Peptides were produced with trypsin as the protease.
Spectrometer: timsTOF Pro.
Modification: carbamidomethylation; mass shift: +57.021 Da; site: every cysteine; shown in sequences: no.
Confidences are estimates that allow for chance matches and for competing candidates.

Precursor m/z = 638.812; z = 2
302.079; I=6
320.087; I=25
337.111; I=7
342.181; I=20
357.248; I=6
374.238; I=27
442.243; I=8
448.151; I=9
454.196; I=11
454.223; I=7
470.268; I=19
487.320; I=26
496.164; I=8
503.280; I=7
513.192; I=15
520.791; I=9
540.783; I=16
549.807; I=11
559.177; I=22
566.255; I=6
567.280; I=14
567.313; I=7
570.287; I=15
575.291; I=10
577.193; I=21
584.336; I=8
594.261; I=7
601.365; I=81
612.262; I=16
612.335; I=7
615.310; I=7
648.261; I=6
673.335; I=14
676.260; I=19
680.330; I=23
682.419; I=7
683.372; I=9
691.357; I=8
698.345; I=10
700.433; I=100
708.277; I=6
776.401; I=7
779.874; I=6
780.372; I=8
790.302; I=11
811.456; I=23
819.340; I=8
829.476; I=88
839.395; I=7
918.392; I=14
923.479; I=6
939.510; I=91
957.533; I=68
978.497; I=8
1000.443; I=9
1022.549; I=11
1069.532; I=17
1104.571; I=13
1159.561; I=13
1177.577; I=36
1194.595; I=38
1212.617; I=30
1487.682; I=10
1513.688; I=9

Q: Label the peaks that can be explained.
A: y3 +NIK 374.238 | y4 +L 487.320 | y5 +N 601.365 | y6 +V 700.433 | y7 +E 829.476 | b4 448.151 | b5 +E 577.193 | b6 +V 676.260 | b7 +N 790.302 | y5-NH3 584.336 | b3-NH3 302.079 | b5-CH4SO 513.192 | b5-H2O 559.177 | b6-CH4SO 612.262 | a6 648.261

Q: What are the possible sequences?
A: NGM[+15.9949]EEVNLNIK
P(correct): 0.99
Could also be: nothing close

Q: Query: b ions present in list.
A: b4, b5, b6 and b7.

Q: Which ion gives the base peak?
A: That's y6 at m/z 700.433, in other words the last 6 residues (VNLNIK), charge 1+.